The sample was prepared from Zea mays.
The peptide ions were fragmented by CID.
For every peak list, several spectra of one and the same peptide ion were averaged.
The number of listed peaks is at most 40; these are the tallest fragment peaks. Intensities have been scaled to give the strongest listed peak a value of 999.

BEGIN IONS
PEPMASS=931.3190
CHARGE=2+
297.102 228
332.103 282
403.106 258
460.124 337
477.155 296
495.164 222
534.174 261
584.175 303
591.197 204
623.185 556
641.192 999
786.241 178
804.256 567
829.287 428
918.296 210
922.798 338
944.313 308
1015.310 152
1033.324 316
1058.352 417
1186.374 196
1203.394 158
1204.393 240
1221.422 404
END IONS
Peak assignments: y2 at 297.102, y5 at 584.175, y6 at 641.192, y7 at 804.256, y8 at 918.296, y9 at 1033.324, b3 at 332.103, b4 at 495.164, b8 at 829.287, b9 at 944.313, b10 at 1058.352, b11 at 1221.422, y6-18 at 623.185, y7-18 at 786.241, y9-18 at 1015.310, b4-18 at 477.155, b5-18 at 534.174, b6-18 at 591.197, b11-18 at 1203.394, b11-17 at 1204.393, p-17(2+) at 922.798, internal-GDDD at 403.106
Leading candidate: EDSYGGGYDNYGGDDDY
P(correct): 0.99
Mods: none | Calculated monoisotopic mass: 1860.6235 Da | Matched intensity: 93% | Residues the ladder does not order: E1-S3, G5-Y8, G13-D15, D16-Y17